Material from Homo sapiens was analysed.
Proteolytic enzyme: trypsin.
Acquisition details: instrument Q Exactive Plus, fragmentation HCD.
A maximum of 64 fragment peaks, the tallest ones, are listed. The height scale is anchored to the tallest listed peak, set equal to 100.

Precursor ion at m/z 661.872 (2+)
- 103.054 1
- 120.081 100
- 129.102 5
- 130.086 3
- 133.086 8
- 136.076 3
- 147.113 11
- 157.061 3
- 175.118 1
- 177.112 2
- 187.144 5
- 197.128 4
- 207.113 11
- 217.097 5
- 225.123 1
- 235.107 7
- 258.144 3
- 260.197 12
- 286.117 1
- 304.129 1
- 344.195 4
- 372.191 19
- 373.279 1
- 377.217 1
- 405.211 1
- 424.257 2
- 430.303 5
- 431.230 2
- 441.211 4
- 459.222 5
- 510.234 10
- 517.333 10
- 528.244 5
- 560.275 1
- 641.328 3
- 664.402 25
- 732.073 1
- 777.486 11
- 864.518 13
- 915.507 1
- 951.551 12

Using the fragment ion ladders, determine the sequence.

The precursor m/z of 661.872 at charge 2+ translates to a neutral mass of 1321.729 Da.

y ladder from the C-terminus, baseline water + proton = 19.018:
y1 147.113: +128.095 = K
y2 260.197: +113.084 = L/I
y3 373.279: +113.082 = L/I
y4 430.303: +57.024 = G
y5 517.333: +87.030 = S
y6 664.402: +147.069 = F
y7 777.486: +113.084 = L/I
y8 864.518: +87.032 = S
y9 951.551: +87.033 = S
How far from the last y ion to MH+? 371.19 = a gap (residues unknown)

b series read N-terminus first; origin at a proton (1.007):
b? 225.123: +224.116 = a gap (residues unknown)
b? 372.191: +147.068 = F
b? 459.222: +87.031 = S

Result: {224.116}FSSLFSGLLK, incomplete where a mass is shown. Read L as L or I.

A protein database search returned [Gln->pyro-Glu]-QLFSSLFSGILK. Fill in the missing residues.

Gap 224.116 -> [Gln->pyro-Glu]-QL (224.116)
The peptide's calculated mass is 1321.728 Da.

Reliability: 0.99
Annotated peaks:
147.113	y1
260.197	y2
373.279	y3
430.303	y4
517.333	y5
664.402	y6
777.486	y7
864.518	y8
951.551	y9
225.123	b2
372.191	b3
459.222	b4
129.102	y1-H2O
130.086	y1-NH3
207.113	b2-H2O
441.211	b4-H2O
528.244	b5-H2O
641.328	b6-H2O
197.128	a2
344.195	a3
431.230	a4
217.097	FS-H2O internal
235.107	FS internal
258.144	SGI internal
405.211	LFSG internal
120.081	F immonium